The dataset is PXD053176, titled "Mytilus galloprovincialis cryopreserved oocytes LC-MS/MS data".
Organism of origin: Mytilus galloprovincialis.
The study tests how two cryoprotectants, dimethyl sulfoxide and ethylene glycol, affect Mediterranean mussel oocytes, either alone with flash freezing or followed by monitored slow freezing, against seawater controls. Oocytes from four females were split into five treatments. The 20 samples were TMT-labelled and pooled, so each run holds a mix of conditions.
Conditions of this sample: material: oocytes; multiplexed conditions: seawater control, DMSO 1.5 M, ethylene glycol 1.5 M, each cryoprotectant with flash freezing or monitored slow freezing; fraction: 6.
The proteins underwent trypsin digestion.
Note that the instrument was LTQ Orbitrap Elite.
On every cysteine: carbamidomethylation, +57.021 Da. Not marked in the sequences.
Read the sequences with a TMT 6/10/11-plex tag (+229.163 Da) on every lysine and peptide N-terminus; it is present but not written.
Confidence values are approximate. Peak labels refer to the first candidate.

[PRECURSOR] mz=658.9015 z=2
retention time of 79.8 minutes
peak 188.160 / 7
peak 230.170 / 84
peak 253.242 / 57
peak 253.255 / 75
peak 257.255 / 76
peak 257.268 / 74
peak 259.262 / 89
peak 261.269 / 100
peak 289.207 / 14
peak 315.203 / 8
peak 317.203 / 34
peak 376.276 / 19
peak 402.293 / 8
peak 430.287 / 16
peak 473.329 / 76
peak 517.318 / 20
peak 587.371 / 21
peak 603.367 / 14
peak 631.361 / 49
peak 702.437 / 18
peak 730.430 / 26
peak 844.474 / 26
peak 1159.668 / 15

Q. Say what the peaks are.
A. y1 +K 376.28, y2 +P 473.33, y3 +N 587.37, b1 +S 317.20, b2 +L 430.29, b3 +S 517.32, b4 +N 631.36, b5 +V 730.43, b6 +N 844.47, a1 289.21, a2 402.29, a4 603.37, a5 702.44, tag ion 230.17

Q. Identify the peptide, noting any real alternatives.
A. {"SLSNVNPK": "99%"}

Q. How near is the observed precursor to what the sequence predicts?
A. The deviation from the calculated m/z of 658.9005 is +1.4 ppm.